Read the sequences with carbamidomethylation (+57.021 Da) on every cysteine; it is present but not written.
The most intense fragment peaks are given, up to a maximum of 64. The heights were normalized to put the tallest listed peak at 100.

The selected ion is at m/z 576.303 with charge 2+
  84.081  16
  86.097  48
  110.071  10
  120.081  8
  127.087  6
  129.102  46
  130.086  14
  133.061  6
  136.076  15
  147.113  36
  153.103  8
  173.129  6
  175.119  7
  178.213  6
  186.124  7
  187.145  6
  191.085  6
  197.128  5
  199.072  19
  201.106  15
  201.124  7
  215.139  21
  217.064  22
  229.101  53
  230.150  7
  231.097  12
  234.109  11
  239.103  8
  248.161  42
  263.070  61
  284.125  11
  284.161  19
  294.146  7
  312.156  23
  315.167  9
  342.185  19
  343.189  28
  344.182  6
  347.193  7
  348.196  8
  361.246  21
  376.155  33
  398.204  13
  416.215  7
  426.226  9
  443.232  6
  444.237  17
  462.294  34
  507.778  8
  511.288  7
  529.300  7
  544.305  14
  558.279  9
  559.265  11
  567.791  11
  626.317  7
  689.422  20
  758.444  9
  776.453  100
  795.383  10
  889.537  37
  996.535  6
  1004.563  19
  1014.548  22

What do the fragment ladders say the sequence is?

A precursor at m/z 576.303 with charge 2+ means a neutral mass of 1150.591 Da.

Beginning at water plus a proton (19.018), read the y ions from the C-terminus:
y1 147.113: +128.095 = K
y2 248.161: +101.048 = T
y3 361.246: +113.085 = L/I
y4 462.294: +101.048 = T
y6 689.422: +227.128 = possibly A + R, or L/I + N, or Q + V
y7 776.453: +87.031 = S
y8 889.537: +113.084 = L/I
y9 1004.563: +115.026 = D
What is left from the last y ion to MH+: 147.04 = M(+15.99)

From the N-terminus, the b series, with one proton (1.007) as its origin:
b2 263.070: +262.063 = possibly D + M(+15.99), or M + M
b3 376.155: +113.085 = L/I

From these steps alone: M[+15.9949]DLS{227.128}TLTK. Mass does not tell L from I, so L stands for either.

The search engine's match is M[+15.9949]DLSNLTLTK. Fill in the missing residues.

NL weighs 227.127, for the gap of 227.128.
Whole peptide: calculated 1150.590 Da, measured 1150.591.

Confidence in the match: very high
Assignments: {"776.45": "y7+", "263.07": "b2+", "86.10": "immonium L/I", "129.10": "y1-H2O+", "248.16": "y2+", "889.54": "y8+", "147.11": "y1+", "462.29": "y4+", "376.16": "b3+", "312.16": "b3-CH4SO+", "215.14": "int. LT", "361.25": "y3+", "689.42": "y6+", "199.07": "b2-CH4SO+", "1004.56": "y9+", "84.08": "immonium K-NH3", "544.31": "parent-CH4SO++", "130.09": "y1-NH3+", "567.79": "parent-NH3++", "758.44": "y7-H2O+", "315.17": "int. LSN", "416.22": "int. SNLT", "201.12": "int. LS", "626.32": "b6-CH4SO+", "230.15": "y2-H2O+", "187.15": "int. LT-CO", "173.13": "int. LS-CO", "197.13": "int. LT-H2O"}